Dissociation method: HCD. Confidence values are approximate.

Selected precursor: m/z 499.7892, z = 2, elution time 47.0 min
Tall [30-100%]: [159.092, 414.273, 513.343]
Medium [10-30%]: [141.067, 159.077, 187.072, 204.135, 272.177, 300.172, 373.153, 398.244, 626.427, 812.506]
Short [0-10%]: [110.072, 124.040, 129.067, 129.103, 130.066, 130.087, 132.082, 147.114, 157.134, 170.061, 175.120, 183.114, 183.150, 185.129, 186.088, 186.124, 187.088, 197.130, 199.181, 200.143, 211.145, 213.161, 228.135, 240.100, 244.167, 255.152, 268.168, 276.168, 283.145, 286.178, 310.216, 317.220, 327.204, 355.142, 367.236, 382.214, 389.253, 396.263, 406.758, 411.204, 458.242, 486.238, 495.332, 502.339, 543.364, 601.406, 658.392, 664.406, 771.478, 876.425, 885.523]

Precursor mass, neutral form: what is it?
Mass (neutral) 997.564 Da, computed as (m/z − 1.00728) × 2.

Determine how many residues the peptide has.
Residue count: 9.

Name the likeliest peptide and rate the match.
{"GEWLVPIGK": "confident"}

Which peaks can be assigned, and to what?
| m/z | ion |
|---|---|
| 147.114 | y1 |
| 204.135 | y2 |
| 317.220 | y3 |
| 414.273 | y4 |
| 513.343 | y5 |
| 626.427 | y6 |
| 812.506 | y7 |
| 406.758 | y7++ |
| 187.072 | b2 |
| 373.153 | b3 |
| 486.238 | b4 |
| 129.103 | y1-H2O |
| 130.087 | y1-NH3 |
| 186.124 | y2-H2O |
| 396.263 | y4-H2O |
| 398.244 | y7-NH3++ |
| 355.142 | b3-H2O |
| 159.077 | a2 |
| 458.242 | a4 |
| 183.150 | int(PI-CO) |
| 197.130 | int(VP) |
| 211.145 | int(PI) |
| 213.161 | int(LV) |
| 268.168 | int(PIG) |
| 272.177 | int(WL-CO) |
| 300.172 | int(WL) |
| 310.216 | int(LVP) |
| 367.236 | int(VPIG) |
| 159.092 | immonium W |

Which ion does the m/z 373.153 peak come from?
Identity of m/z 373.153: b3 - the first 3 residues (GEW), charge 1+.

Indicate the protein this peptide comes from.
Ephrin type-A receptor 7 (EPHA7, Q15375), residues 254 to 262; the same sequence is also encoded elsewhere (other genes: 3).